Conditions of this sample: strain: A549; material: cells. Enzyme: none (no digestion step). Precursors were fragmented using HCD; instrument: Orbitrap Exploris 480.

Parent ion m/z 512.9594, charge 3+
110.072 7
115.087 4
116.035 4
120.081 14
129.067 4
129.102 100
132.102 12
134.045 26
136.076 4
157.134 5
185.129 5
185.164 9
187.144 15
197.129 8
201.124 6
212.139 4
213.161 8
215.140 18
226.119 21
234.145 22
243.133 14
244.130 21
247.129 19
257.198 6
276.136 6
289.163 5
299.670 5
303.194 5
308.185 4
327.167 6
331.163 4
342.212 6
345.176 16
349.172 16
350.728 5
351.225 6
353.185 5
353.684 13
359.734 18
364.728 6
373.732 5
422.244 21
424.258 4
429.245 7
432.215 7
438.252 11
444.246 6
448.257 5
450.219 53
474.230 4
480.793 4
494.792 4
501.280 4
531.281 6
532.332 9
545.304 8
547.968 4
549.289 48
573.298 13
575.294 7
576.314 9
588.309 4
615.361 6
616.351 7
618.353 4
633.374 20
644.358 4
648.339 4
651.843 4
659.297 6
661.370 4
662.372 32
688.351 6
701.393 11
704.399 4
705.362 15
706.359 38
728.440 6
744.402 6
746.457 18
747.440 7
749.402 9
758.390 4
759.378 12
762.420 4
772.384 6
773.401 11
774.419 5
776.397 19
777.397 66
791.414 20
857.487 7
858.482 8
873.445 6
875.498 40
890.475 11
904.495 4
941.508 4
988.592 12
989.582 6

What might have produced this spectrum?
KKFGATLEIVTDKS 99%

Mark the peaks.
120.08 Imm-F, 129.07 GA internal, 129.10 b2²⁺, 185.16 IV-CO internal, 187.14 TL-CO internal, 197.13 TL-H2O internal, 201.12 VT internal, 213.16 IV internal, 215.14 TL internal, 234.15 y2, 243.13 LE internal, 244.13 DK internal, 257.20 b2, 276.14 FGA internal, 308.19 b6-H2O²⁺, 327.17 TDK-H2O internal, 331.16 y3-H2O, 345.18 TDK internal, 349.17 y3, 364.73 b7-H2O²⁺, 373.73 b7²⁺, 429.25 b8-H2O²⁺, 432.22 y4-H2O, 438.25 b8²⁺, 444.25 y8-NH3²⁺, 450.22 y4, 494.79 b9²⁺, 531.28 y5-H2O, 549.29 y5, 615.36 b6-H2O, 616.35 b6-NH3, 633.37 b6, 644.36 y6-H2O, 662.37 y6, 728.44 b7-H2O, 746.46 b7, 773.40 y7-H2O, 791.41 y7, 857.49 b8-H2O, 858.48 b8-NH3, 875.50 b8, 904.50 y8, 988.59 b9
Apparently also in the isolation window: KTAFQEALD [z=2] - 134.05 y1, 247.13 y2, 448.26 b4, 576.31 b5, 705.36 b6, 776.40 b7